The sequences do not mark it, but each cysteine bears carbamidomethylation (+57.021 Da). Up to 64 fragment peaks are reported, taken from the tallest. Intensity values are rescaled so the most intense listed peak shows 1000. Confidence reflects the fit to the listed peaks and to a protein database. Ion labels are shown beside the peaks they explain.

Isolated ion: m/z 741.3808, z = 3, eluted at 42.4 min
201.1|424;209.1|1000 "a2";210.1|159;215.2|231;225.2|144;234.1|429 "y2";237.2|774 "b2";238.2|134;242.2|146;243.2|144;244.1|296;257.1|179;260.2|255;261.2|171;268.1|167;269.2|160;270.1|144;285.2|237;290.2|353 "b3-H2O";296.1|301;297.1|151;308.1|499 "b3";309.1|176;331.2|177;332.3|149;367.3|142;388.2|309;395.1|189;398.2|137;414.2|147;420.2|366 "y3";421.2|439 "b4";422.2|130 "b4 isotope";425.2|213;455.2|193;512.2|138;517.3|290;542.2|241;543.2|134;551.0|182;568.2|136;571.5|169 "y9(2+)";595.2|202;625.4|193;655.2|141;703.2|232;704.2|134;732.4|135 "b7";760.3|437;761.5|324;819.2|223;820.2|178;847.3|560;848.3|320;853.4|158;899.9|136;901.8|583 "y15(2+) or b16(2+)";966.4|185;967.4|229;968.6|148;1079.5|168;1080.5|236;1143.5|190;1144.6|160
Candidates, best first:
- HVAIPTLEGYHNEEVIWSK (90%)
Modifications: none; Monoisotopic mass: 2221.1168 Da; Precursor error: +1.7 ppm; Bond coverage: 7 of 18; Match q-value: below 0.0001; Residues whose order the peaks leave open: H1-V2, P5-L7, E8-Y10, H11-I16, S18-K19

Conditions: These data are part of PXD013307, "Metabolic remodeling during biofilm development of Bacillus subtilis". Sample origin: Bacillus subtilis subsp. subtilis NCIB 3610 = ATCC 6051 = DSM 10. Sample details: strain: NCIB 3610; material: pellicle biofilm cells; time: 28 h. Proteolytic enzyme: trypsin. Method used for fragmentation: HCD. Fragments were measured at unit resolution, so match them within 0.5 m/z.